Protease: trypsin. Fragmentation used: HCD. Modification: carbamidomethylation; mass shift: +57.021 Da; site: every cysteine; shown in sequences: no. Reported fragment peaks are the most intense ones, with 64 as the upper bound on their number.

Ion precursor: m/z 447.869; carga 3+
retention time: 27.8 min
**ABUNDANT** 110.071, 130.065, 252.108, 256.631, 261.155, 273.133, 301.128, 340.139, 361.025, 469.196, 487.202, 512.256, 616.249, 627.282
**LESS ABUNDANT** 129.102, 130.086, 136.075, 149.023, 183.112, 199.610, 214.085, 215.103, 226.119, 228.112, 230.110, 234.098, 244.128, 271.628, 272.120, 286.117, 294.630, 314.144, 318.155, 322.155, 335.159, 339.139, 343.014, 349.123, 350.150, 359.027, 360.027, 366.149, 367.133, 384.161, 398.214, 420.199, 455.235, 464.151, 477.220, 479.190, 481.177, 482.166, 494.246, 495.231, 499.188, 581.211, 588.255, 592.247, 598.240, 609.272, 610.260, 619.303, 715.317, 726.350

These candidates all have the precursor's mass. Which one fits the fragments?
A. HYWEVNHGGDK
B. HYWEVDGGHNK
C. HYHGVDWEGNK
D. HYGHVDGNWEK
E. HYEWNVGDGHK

B - HYWEVDGGHNK.

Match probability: 0.99
Fragment ions: 616.249 [b4]; 301.128 [b2]; 627.282 [y6]; 512.256 [y5]; 110.071 [H immonium]; 273.133 [a2]; 469.196 [b3-H2O]; 487.202 [b3]; 252.108 [int(HN)]; 256.631 [y5^2]; 261.155 [y2]; 367.133 [int(DGGH)]; 609.272 [y6-H2O]; 398.214 [y3]; 366.149 [int(GGHN)]; 610.260 [y6-NH3]; 136.075 [Y immonium]; 350.150 [int(YW)]; 129.102 [y1-H2O]; 272.120 [int(VDG)]; 588.255 [a4]; 455.235 [y4]; 726.350 [y7]; 314.144 [y6^2]; 215.103 [int(VD)]; 495.231 [y5-NH3]; 322.155 [int(YW-CO)]; 479.190 [int(YWE)]; 244.128 [y2-NH3]; 715.317 [b5]; 199.610 [y3^2]; 130.086 [y1-NH3]